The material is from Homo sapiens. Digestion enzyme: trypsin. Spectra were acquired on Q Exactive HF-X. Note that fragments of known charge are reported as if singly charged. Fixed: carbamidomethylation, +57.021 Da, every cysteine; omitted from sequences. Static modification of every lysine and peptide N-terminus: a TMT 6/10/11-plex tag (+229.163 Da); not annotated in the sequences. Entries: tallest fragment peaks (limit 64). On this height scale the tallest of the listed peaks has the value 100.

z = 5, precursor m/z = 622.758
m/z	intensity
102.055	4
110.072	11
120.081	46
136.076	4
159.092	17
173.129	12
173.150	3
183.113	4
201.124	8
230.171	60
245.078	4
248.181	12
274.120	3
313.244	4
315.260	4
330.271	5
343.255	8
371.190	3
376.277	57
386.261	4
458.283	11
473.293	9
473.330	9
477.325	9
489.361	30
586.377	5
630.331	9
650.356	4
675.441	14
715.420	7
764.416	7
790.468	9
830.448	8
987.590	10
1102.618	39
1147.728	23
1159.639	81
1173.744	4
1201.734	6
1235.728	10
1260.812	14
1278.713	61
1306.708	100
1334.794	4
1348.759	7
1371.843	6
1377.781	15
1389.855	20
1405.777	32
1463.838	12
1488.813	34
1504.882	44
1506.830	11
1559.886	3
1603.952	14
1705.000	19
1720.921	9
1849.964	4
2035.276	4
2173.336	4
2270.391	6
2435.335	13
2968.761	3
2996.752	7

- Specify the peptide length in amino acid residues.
  The peptide has 19 residues.

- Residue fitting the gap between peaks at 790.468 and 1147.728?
  The peaks are 357.260 apart, matching lysine (K) with a TMT 6/10/11-plex tag with residue mass 357.258.

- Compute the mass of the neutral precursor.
  3108.754 Da, the result of (m/z minus 1.00728) times 5.

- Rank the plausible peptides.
  IDGDKDGFVTVDELKDWIK - 99%

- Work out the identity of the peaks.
  102.055 imm E; 120.081 imm F; 159.092 imm W; 173.129 int VT-CO; 183.113 int VT-H2O; 201.124 int VT; 230.171 cleaved tag; 245.078 int DE; 315.260 a1; 343.255 b1; 376.277 y1; 458.283 b2; 473.293 int DK; 489.361 y2; 586.377 int LKD; 630.331 b4; 675.441 y3; 715.420 int DELK; 790.468 y4; 987.590 b5; 1102.618 b6; 1147.728 y5; 1159.639 b7; 1260.812 y6; 1278.713 a8; 1306.708 b8; 1371.843 y7-H2O; 1377.781 a9; 1389.855 y7; 1405.777 b9; 1488.813 b10-H2O; 1504.882 y8; 1506.830 b10; 1603.952 y9; 1705.000 y10; 1720.921 b12; 1849.964 b13; 2435.335 b16

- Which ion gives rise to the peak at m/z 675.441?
  m/z 675.441 is due to y3, that is, the last 3 residues (WIK), charge 1+.

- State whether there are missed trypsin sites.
  2 in total, after K5 and K15.

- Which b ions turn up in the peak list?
  b1, b2, b4, b5, b6, b7, b8, b9, b10, b12, b13 and b16.

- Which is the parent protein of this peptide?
  Calumenin (CALU, O43852), residues 80 to 98.